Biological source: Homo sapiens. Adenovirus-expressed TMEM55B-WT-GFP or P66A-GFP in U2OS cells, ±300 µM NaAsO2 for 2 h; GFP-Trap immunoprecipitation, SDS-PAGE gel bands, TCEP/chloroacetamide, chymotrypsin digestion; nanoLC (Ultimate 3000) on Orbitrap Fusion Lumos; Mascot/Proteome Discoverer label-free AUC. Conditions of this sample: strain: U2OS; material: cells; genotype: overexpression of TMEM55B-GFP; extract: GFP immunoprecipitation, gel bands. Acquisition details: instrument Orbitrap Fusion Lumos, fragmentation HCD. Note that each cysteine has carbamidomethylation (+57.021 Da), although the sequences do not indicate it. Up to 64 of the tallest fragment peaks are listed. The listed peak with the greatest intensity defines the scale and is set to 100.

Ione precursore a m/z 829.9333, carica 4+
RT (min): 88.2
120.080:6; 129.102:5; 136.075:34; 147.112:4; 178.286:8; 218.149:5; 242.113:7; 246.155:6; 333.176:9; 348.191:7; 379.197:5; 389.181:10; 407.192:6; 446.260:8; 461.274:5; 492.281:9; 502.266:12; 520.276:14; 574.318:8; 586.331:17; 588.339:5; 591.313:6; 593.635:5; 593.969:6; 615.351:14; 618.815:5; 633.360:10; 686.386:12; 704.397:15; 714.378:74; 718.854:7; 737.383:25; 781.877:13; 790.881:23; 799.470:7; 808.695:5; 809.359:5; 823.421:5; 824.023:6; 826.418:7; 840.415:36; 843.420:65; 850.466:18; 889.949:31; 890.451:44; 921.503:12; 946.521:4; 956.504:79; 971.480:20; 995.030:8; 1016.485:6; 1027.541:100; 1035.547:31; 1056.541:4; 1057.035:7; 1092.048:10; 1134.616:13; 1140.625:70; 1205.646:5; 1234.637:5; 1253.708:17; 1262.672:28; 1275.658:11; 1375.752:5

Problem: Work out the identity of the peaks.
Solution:
* 147.112 = y1+
* 218.149 = y2+
* 333.176 = y3+
* 446.260 = y4+
* 574.318 = y5+
* 737.383 = y6+
* 850.466 = y7+
* 921.503 = y8+
* 1035.547 = y9+
* 1134.616 = y10+
* 1205.646 = y11+
* 1262.672 = y12+
* 1375.752 = y13+
* 618.815 = b11++
* 718.854 = b13++
* 790.881 = b15++
* 840.415 = b16++
* 889.949 = b17++
* 593.635 = b17+++
* 971.480 = b18++
* 1056.541 = b20++
* 1092.048 = b21++
* 129.102 = y1-H2O+
* 781.877 = b15-H2O++
* 348.191 = int ALY
* 136.075 = imm Y
* 593.969 = b17+++ 13C
* 890.451 = b17++ 13C
* 1057.035 = b20++ 13C

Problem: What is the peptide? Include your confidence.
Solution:
- SEKELNHLAVDEASGVVYLGAVNALYQLDAK - 0.99

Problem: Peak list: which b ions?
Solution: b11, b13, b15, b16, b17, b18, b20 and b21.

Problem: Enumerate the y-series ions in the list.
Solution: y1, y2, y3, y4, y5, y6, y7, y8, y9, y10, y11, y12 and y13.